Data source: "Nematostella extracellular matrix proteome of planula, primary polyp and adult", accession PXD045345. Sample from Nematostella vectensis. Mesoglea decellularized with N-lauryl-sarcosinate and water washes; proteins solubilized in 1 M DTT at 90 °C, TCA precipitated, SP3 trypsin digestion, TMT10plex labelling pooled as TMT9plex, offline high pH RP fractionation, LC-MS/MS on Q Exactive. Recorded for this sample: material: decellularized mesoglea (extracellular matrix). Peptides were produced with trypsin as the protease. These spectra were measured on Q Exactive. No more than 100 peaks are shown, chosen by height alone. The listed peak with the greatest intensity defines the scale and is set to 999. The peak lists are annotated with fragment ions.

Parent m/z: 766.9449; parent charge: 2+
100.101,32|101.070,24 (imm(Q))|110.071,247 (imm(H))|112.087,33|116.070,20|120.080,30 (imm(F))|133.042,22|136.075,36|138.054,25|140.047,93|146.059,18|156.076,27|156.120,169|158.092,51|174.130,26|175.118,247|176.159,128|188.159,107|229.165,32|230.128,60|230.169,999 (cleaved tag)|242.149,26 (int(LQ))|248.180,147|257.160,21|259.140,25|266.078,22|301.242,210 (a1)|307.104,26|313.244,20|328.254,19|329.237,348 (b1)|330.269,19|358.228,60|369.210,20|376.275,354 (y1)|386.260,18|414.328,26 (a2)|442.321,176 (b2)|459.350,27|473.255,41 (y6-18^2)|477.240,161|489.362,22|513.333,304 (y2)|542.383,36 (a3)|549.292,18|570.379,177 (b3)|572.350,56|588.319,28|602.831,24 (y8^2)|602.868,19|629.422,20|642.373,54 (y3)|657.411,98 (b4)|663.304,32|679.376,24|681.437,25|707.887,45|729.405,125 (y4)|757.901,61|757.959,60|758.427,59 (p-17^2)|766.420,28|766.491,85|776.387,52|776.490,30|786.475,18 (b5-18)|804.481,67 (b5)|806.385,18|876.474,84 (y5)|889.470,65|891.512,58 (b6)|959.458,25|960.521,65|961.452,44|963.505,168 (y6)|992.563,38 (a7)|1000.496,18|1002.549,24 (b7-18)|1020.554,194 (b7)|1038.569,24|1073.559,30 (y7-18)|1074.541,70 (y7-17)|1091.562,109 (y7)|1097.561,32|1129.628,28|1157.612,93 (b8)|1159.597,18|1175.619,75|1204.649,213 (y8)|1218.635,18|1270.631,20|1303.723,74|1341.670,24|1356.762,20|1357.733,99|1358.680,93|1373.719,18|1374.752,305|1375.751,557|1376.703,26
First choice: [+229.1629]-VLQSFSEHK[+229.1629] - very high
Calculated monoisotopic mass: 1531.8764 Da
Error: -0.8 ppm
Backbone bonds with an ion: 8 of 8
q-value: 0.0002
From protein: CARD domain-containing protein (NEMVEDRAFT_v1g160179, A7RLM8)
Taxon: Nematostella vectensis
Residues the ladder does not order: none